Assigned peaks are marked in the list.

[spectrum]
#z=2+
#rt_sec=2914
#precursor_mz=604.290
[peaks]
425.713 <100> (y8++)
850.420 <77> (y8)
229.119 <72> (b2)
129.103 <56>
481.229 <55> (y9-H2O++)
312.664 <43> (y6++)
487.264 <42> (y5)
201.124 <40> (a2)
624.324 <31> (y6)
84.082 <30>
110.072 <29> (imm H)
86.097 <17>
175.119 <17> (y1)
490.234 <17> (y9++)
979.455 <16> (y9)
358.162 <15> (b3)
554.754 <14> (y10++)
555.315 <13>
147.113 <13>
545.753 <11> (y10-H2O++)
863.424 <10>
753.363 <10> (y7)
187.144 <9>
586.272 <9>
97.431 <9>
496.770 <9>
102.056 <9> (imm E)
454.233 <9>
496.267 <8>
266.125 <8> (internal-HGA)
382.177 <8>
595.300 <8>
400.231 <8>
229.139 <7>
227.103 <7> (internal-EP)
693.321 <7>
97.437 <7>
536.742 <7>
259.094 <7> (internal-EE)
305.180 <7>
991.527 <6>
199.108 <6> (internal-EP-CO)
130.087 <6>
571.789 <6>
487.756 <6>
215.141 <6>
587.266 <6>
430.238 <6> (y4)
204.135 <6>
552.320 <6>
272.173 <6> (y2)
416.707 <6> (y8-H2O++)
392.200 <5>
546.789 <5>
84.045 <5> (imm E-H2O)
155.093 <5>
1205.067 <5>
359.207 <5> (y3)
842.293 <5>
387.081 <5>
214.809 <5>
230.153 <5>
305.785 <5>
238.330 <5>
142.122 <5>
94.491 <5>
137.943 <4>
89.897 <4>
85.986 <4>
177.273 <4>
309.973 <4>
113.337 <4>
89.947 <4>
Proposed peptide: VEEPEHGASPR (almost certain)
Modified residues: none
Explained intensity: 63%
Backbone bonds with an ion: 10 of 10
Protein's organism: Mus musculus

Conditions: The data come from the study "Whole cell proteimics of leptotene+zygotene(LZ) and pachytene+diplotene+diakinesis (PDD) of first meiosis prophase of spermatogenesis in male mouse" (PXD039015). Sample organism: Mus musculus. Peptides were generated by digestion with trypsin. Instrument: Q Exactive Plus, HCD.